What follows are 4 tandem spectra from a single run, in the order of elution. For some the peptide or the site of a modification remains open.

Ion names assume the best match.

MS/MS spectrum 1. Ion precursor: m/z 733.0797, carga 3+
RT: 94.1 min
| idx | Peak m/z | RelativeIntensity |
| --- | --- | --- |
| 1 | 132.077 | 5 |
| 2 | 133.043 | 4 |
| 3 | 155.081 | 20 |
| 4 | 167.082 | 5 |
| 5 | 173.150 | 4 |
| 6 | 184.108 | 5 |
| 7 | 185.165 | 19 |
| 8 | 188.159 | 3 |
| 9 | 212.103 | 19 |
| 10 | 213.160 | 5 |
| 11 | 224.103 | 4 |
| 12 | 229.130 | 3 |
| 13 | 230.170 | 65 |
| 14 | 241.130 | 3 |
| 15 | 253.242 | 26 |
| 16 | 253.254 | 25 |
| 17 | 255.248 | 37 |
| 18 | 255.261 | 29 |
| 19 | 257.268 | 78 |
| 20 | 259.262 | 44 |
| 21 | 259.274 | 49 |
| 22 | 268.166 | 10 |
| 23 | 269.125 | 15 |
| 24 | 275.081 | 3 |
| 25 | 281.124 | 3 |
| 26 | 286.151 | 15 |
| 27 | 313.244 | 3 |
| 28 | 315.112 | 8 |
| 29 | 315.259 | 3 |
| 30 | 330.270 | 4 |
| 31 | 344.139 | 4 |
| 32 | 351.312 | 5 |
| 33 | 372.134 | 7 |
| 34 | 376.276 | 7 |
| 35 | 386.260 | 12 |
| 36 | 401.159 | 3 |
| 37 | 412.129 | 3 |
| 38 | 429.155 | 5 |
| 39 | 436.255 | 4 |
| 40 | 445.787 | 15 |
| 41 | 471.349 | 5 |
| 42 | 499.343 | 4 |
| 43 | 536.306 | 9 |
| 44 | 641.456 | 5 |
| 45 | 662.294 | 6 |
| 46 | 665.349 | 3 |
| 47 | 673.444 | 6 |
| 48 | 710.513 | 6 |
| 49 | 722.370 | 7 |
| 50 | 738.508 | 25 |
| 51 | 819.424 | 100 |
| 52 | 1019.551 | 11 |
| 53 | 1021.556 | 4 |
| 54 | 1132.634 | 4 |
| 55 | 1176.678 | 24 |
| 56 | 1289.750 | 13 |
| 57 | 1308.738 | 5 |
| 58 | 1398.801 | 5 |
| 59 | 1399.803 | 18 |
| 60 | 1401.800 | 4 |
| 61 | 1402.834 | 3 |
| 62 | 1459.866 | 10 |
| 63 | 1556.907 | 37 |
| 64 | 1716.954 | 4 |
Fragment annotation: {"y1": 376.276, "y2": 536.306, "y3": 665.349, "y4": 722.370, "y5": 819.424, "y6": 1176.678, "y7": 1289.750, "y8": 1402.834, "y9": 1459.866, "y10": 1556.907, "y11": 1716.954, "b2": 213.160, "b10": 1021.556, "a2": 185.165, "PGI internal": 268.166, "GPN internal": 269.125, "C(+57.02)PG internal": 315.112, "PNC(+57.02) internal": 372.134, "GPNC(+57.02) internal": 429.155, "GIIK(+229.16) internal": 641.456, "PGIIK(+229.16) internal": 738.508, "imm. C(cam)": 133.043, "intact tag": 230.170}
Interpretation: LVGPNC(+57.02)PGIIK(+229.16)PGEC(+57.02)K(+229.16), probability 99%
Modifications: carbamidomethylation on C6, a TMT 6/10/11-plex tag on K11, carbamidomethylation on C15 and a TMT 6/10/11-plex tag on K16

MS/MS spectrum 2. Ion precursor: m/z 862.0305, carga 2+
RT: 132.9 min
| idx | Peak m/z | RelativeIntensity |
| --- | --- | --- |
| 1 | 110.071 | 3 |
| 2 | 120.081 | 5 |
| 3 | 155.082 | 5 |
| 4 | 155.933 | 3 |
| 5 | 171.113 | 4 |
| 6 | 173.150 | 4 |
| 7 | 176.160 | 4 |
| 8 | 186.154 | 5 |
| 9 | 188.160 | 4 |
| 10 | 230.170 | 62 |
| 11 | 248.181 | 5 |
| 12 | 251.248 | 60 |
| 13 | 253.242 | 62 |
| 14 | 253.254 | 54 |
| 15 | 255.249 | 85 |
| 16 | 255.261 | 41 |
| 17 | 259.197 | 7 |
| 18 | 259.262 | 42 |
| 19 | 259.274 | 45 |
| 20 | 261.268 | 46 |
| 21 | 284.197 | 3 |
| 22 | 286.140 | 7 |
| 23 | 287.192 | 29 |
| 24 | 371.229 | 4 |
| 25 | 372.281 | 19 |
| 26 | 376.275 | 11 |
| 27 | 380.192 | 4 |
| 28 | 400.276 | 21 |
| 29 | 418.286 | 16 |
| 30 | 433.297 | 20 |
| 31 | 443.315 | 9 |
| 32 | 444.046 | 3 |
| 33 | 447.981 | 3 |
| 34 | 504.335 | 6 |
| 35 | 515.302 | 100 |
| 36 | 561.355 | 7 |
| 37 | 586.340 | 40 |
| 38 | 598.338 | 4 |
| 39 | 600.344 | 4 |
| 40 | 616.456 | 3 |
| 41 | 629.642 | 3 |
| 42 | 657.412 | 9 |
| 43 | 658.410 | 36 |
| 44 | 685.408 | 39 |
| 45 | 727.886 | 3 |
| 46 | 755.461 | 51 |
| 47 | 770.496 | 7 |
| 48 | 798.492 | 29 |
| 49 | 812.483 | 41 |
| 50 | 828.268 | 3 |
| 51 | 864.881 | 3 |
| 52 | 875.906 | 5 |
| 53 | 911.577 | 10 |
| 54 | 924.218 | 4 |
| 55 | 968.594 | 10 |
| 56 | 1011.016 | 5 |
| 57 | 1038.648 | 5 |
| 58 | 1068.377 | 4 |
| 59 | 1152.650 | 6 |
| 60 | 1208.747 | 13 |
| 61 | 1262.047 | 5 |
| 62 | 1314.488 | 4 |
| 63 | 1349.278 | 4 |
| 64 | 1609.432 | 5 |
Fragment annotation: {"y1": 376.275, "y2": 433.297, "y3": 504.335, "y4": 561.355, "y5": 658.410, "y6": 755.461, "y7": 812.483, "y9": 1038.648, "y11": 1208.747, "b1": 287.192, "b2": 400.276, "b3": 515.302, "b4": 586.340, "b5": 685.408, "b6": 798.492, "b7": 911.577, "b8": 968.594, "a1": 259.197, "a2": 372.281, "a5": 657.412, "a6": 770.496, "GP internal": 155.082, "AV internal": 171.113, "AVL internal": 284.197, "N(+0.98)AV internal": 286.140, "PPGAG internal": 380.192, "intact tag": 230.170}
Interpretation: (+229.16)-GIN(+0.98)AVLLGPPGAGK(+229.16), probability 99%
Modifications: a TMT 6/10/11-plex tag on the N-terminus, deamidation on N3 and a TMT 6/10/11-plex tag on K14

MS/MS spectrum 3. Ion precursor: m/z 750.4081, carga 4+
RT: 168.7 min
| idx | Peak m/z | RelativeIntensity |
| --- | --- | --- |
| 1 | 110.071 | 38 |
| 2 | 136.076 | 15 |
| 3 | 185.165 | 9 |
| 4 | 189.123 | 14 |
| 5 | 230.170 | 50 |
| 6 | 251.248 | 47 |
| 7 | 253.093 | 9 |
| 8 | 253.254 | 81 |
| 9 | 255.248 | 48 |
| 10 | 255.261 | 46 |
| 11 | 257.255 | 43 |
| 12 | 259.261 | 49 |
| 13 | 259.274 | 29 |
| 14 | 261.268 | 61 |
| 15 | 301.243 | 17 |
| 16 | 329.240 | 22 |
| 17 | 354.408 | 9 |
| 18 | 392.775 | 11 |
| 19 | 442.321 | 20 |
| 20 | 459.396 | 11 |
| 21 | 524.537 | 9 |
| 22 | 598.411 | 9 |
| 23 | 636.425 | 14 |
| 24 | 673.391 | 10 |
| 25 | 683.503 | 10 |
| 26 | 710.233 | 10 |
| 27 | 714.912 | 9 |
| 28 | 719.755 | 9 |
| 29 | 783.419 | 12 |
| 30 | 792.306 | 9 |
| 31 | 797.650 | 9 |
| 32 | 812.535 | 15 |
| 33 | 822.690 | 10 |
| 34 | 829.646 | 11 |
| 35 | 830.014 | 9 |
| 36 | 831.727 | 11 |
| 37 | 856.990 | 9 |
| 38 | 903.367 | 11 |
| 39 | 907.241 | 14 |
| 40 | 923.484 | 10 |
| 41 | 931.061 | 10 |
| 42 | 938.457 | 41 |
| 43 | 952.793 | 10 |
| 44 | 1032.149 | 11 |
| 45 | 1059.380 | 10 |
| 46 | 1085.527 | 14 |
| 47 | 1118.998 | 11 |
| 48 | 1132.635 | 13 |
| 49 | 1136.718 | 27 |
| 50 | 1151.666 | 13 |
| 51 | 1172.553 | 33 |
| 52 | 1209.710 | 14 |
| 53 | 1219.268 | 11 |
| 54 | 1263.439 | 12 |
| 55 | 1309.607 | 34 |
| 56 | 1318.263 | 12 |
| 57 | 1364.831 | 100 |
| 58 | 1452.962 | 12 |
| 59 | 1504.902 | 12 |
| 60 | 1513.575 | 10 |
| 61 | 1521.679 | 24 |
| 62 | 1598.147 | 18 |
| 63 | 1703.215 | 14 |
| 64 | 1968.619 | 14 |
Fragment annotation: {"y2": 189.123, "y9": 938.457, "y10": 1085.527, "y11": 1172.553, "y12": 1309.607, "y14": 1521.679, "b4": 812.535, "b7": 1136.718, "b9": 1364.831, "imm. H": 110.071, "intact tag": 230.170}
Interpretation: (+229.16)-K(+229.16)GPAPLNLDIPDHSFPEGTMLVIG + a sodium ion in place of a proton (+21.982 Da) (site open), probability 40%

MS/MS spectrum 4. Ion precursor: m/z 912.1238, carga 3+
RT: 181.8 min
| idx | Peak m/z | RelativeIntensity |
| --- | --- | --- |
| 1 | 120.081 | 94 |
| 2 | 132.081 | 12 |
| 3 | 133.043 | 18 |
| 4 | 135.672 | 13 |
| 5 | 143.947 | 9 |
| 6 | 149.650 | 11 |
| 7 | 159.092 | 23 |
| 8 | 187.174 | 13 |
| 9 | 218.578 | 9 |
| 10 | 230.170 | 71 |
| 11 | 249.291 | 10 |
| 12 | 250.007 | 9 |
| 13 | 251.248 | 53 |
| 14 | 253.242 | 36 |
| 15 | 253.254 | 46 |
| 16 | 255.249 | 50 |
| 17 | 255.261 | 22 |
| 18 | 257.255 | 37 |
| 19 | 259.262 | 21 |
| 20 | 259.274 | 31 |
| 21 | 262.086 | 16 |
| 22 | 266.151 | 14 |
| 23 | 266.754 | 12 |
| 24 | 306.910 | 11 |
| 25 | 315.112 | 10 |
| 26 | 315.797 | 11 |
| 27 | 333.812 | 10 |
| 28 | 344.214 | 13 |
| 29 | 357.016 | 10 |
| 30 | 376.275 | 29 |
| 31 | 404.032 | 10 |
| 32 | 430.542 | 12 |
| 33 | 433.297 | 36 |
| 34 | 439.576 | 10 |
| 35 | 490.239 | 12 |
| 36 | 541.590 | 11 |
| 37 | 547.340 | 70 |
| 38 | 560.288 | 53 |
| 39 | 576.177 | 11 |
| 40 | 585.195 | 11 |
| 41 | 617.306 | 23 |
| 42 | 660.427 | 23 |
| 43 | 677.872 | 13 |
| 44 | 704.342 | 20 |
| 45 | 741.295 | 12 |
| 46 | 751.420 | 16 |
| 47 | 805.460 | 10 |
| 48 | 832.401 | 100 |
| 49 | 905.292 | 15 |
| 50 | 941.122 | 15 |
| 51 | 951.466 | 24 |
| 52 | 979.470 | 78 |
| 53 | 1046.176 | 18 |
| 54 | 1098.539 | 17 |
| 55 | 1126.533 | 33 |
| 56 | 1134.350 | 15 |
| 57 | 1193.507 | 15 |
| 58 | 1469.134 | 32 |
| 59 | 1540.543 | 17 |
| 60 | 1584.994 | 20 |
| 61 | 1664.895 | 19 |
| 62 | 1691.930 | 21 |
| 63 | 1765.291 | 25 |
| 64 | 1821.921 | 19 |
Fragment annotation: {"y1": 376.275, "y2": 433.297, "y3": 547.340, "y4": 660.427, "b1": 344.214, "b3": 560.288, "b4": 617.306, "b5": 704.342, "b6": 832.401, "b7": 979.470, "b8": 1126.533, "a8": 1098.539, "imm. F": 120.081, "imm. C(cam)": 133.043, "imm. W": 159.092, "intact tag": 230.170}
Interpretation: (+229.16)-NTN(+0.98)GSQFFLC(+57.02)TAETSWLNGK(+229.16), probability 95%
Modifications: a TMT 6/10/11-plex tag on the N-terminus, deamidation on N3, carbamidomethylation on C10 and a TMT 6/10/11-plex tag on K20

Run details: Sample from Mytilus galloprovincialis. Proteolytic enzyme: trypsin. These spectra were measured on LTQ Orbitrap Elite.